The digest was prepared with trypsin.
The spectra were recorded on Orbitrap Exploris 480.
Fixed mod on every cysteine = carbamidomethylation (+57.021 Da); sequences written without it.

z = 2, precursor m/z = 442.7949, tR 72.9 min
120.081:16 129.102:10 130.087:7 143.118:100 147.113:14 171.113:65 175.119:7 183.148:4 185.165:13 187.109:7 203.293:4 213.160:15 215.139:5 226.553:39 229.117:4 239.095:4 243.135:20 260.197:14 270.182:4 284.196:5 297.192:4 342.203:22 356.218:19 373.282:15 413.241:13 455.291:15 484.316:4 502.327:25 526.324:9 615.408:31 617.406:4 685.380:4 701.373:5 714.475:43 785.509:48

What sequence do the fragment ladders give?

Precursor record: m/z 442.7949 | charge 2+ | neutral mass 883.575 Da.

Take water plus a proton (19.018) as the start and read the y series from the C-terminus:
y1 147.113: +128.095 = K
y2 260.197: +113.084 = L/I
y3 373.282: +113.085 = L/I
y4 502.327: +129.045 = E
y5 615.408: +113.081 = L/I
y6 714.475: +99.067 = V
y7 785.509: +71.034 = A
Last y -> MH+ (whole peptide): 99.07 = V

Reading the b ions from the N-terminus, with a proton (1.007) as the start:
b2 171.113: +170.106 = a gap, perhaps A + V, or G + L/I
b3 270.182: +99.069 = V

Peptide match VAVIELLK; calc. mass 883.574 Da. The steps do not tell L from I, so the letters chosen there are not shown by the ladders.

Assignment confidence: firm, 99%
Peaks accounted for:
ion	m/z
y1-H2O	129.102
y1-NH3	130.087
a2	143.118
y1	147.113
b2	171.113
internal-VI-CO	185.165
internal-VI	213.160
internal-IE-CO	215.139
internal-IE	243.135
y2	260.197
b3	270.182
internal-AVI	284.196
internal-VIE	342.203
internal-IEL	356.218
y3	373.282
internal-AVIE	413.241
internal-VIEL	455.291
y4-H2O	484.316
y4	502.327
y5	615.408
y6	714.475
y7	785.509